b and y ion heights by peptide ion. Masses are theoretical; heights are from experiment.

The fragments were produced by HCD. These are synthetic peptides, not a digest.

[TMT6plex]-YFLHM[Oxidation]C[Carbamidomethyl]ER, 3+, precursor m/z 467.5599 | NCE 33
175.119 (156) y(1)
304.162 (44) y(2)
374.647 (122) y(5)^2+
393.234 (289) b(1)
395.726 (333) b(4)^2+
464.192 (344) y(3)
469.244 (33) b(5)^2+
504.723 (22) y(7)^2+
540.302 (867) b(2)
611.228 (211) y(4)
613.780 (11) b(7)^2+
653.386 (1000) b(3)
748.286 (67) y(5)
790.445 (22) b(4)

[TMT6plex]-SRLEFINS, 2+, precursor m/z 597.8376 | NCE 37
106.050 (50) y(1)
220.093 (270) y(2)
333.177 (30) y(3)
358.219 (1000) b(4)^2+
431.753 (660) b(5)^2+
473.303 (60) b(2)
488.295 (550) b(6)^2+
545.316 (950) b(7)^2+
586.387 (30) b(3)
715.430 (180) b(4)
862.498 (300) b(5)
878.473 (30) y(7)
975.582 (150) b(6)

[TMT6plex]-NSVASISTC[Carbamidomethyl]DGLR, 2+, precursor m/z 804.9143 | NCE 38
175.119 (310) y(1)
288.203 (20) y(2)
344.213 (210) b(1)
345.224 (1000) y(3)
431.245 (290) b(2)
460.251 (40) y(4)
530.314 (200) b(3)
601.351 (190) b(4)
620.282 (30) y(5)
688.383 (240) b(5)
721.330 (30) y(6)
801.467 (100) b(6)
808.362 (70) y(7)
888.499 (50) b(7)
921.446 (30) y(8)
989.547 (20) b(8)
1008.478 (70) y(9)
1079.515 (110) y(10)
1178.583 (40) y(11)
1264.604 (70) b(10)
1265.615 (90) y(12)
1321.625 (20) b(11)
1434.710 (30) b(12)

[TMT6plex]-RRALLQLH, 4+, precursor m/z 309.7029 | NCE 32
156.077 (1000) y(1)
181.462 (130) b(2)^3+
193.639 (10) b(1)^2+
205.141 (50) b(3)^3+
242.836 (100) b(4)^3+
269.161 (100) y(2)
271.690 (40) b(2)^2+
280.531 (40) b(5)^3+
307.208 (80) b(3)^2+
323.217 (130) b(6)^3+
363.750 (180) b(4)^2+
386.271 (20) b(1)
420.292 (340) b(5)^2+
484.322 (170) b(6)^2+
726.494 (20) b(4)

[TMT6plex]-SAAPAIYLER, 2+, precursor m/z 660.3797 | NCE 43
175.119 (1000) y(1)
304.162 (130) y(2)
317.202 (380) b(1)
388.239 (590) b(2)
417.246 (220) y(3)
459.276 (810) b(3)
556.329 (100) b(4)
580.309 (100) y(4)
627.366 (910) b(5)
693.393 (50) y(5)
740.450 (530) b(6)
764.430 (30) y(6)
861.483 (220) y(7)
903.514 (150) b(7)
932.520 (90) y(8)
1003.557 (100) y(9)
1016.598 (20) b(8)

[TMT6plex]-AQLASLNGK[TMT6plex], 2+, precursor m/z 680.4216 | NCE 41
301.207 (660) b(1)
376.276 (490) y(1)
429.266 (1000) b(2)
433.297 (380) y(2)
542.350 (510) b(3)
547.340 (470) y(3)
613.387 (480) b(4)
660.424 (140) y(4)
700.419 (540) b(5)
747.456 (440) y(5)
813.503 (90) b(6)
818.493 (390) y(6)
927.546 (220) b(7)
931.577 (90) y(7)
1059.636 (80) y(8)

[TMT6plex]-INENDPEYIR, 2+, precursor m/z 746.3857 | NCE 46
175.119 (750) y(1)
288.203 (80) y(2)
343.254 (270) b(1)
451.266 (280) y(3)
457.297 (210) b(2)
580.309 (20) y(4)
586.340 (140) b(3)
677.362 (1000) y(5)
700.383 (110) b(4)
815.410 (450) b(5)
1041.505 (60) b(7)

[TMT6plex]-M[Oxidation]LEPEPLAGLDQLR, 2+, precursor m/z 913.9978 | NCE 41
175.119 (550) y(1)
288.203 (100) y(2)
377.206 (230) b(1)
416.262 (1000) y(3)
490.290 (60) b(2)
491.788 (10) y(9)^2+
531.289 (70) y(4)
619.332 (110) b(3)
644.373 (30) y(5)
701.394 (90) y(6)
772.431 (100) y(7)
845.428 (70) b(5)
885.515 (30) y(8)
982.568 (410) y(9)
1111.611 (20) y(10)
1208.663 (410) y(11)
1337.706 (50) y(12)
1450.790 (60) y(13)

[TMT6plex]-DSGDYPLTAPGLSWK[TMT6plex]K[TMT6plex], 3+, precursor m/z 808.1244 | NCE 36
345.197 (210) b(1)
367.270 (20) y(2)^2+
376.276 (360) y(1)
432.229 (50) b(2)
460.310 (50) y(3)^2+
489.251 (50) b(3)
503.826 (100) y(4)^2+
560.368 (50) y(5)^2+
588.879 (30) y(6)^2+
604.278 (960) b(4)
637.405 (720) y(7)^2+
672.924 (180) y(8)^2+
723.448 (80) y(9)^2+
733.534 (120) y(2)
767.341 (1000) b(5)
828.516 (160) y(11)^2+
864.394 (70) b(6)
910.048 (70) y(12)^2+
919.613 (80) y(3)
977.478 (190) b(7)
1006.645 (190) y(4)
1024.049 (20) b(15)^2+
1039.588 (30) y(15)^2+
1078.525 (140) b(8)
1149.562 (190) b(9)
1176.750 (110) y(6)
1273.803 (520) y(7)
1303.637 (20) b(11)
1344.840 (110) y(8)
1445.888 (70) y(9)
1656.025 (30) y(11)

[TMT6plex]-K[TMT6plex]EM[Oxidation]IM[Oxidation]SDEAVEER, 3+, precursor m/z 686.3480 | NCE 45
175.119 (1000) y(1)
294.218 (170) b(1)^2+
304.162 (950) y(2)
358.739 (840) b(2)^2+
432.257 (110) b(3)^2+
433.204 (100) y(3)
488.799 (40) b(4)^2+
532.273 (80) y(4)
587.428 (80) b(1)
603.310 (380) y(5)
716.471 (90) b(2)
727.867 (20) b(8)^2+
732.352 (680) y(6)
847.379 (260) y(7)
863.506 (10) b(3)
877.441 (20) b(11)^2+
934.411 (260) y(8)

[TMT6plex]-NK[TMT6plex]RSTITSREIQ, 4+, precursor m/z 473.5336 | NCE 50
147.076 (1000) y(1)
260.160 (122) y(2)
286.529 (265) b(3)^3+
315.540 (41) b(4)^3+
344.213 (592) b(1)
349.222 (163) b(5)^3+
351.239 (755) b(2)^2+
386.917 (61) b(6)^3+
420.599 (82) b(7)^3+
429.290 (61) b(3)^2+
449.610 (163) b(8)^3+
523.330 (143) b(5)^2+
545.304 (82) y(4)
579.872 (102) b(6)^2+
582.353 (61) b(11)^3+
630.395 (102) b(7)^2+
632.336 (224) y(5)
673.911 (163) b(8)^2+
733.384 (408) y(6)
846.468 (122) y(7)
1034.548 (82) y(9)